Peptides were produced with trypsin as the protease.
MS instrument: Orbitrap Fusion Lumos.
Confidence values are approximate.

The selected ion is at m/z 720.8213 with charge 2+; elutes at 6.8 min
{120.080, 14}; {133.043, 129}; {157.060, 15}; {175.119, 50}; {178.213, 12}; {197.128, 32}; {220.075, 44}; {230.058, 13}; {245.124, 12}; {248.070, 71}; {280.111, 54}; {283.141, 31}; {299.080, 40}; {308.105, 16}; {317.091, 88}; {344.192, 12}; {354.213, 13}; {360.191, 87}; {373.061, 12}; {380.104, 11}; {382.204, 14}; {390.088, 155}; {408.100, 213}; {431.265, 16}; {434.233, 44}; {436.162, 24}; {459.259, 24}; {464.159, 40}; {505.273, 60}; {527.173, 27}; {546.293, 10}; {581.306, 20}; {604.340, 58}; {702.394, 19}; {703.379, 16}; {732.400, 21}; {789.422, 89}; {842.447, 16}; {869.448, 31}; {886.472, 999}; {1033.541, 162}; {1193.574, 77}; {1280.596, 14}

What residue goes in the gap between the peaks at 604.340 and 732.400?
gap=128.060; residue=glutamine (Q); residue mass=128.059

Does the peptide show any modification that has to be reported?
Yes, the following: carbamidomethylation on C1 and carbamidomethylation on C3.

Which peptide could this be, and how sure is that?
C(+57.02)SC(+57.02)FPGQVAGTTR
Confidence: very high, 99%

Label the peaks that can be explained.
| m/z | ion |
|---|---|
| 120.080 | immonium F |
| 133.043 | a1 |
| 175.119 | y1 |
| 220.075 | a2 |
| 230.058 | b2-H2O |
| 248.070 | b2 |
| 280.111 | int(C(+57.02)F-CO) |
| 283.141 | int(PGQ) |
| 308.105 | int(C(+57.02)F) |
| 360.191 | y3-NH3 |
| 380.104 | a3 |
| 390.088 | b3-H2O |
| 408.100 | b3 |
| 434.233 | y4 |
| 505.273 | y5 |
| 604.340 | y6 |
| 732.400 | y7 |
| 789.422 | y8 |
| 869.448 | y9-NH3 |
| 886.472 | y9 |
| 1033.541 | y10 |
| 1193.574 | y11 |
| 1280.596 | y12 |

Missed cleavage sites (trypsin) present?
No.

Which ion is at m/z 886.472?
The peak at m/z 886.472 is y9: the last 9 residues (PGQVAGTTR), charge 1+.

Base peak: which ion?
At m/z 886.472: y9, corresponding to the last 9 residues (PGQVAGTTR), charge 1+.

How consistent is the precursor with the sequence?
Expected m/z 720.8216; deviation -0.4 ppm.